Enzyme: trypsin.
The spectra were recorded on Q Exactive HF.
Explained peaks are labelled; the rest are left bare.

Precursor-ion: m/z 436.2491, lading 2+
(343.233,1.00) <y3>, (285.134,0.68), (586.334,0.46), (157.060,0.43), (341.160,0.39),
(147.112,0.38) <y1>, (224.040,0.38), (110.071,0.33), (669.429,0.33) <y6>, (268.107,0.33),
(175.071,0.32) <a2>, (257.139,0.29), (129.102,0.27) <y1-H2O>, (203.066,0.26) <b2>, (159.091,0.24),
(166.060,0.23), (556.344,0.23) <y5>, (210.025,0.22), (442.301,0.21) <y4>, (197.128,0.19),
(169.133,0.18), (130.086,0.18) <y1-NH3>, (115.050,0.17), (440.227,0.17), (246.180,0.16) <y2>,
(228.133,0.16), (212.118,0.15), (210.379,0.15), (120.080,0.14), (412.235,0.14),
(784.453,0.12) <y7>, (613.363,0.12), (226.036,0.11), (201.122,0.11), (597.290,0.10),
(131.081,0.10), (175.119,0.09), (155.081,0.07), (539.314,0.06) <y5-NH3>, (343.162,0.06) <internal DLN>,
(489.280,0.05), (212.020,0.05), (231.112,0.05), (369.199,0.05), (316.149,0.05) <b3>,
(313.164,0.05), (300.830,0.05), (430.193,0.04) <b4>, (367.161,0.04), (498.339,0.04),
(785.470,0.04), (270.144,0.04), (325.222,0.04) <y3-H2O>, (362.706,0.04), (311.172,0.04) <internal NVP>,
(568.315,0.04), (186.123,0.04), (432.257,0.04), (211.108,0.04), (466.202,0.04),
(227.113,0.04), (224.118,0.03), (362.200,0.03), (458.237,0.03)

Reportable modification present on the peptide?
No, none to report.

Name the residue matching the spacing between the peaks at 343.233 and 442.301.
The observed gap, 99.068, agrees with the residue mass of valine (V), 99.068.

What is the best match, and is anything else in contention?
SDLNVPVK (confidence 99%)

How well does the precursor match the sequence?
Theoretical m/z 436.2478; mass error +2.9 ppm.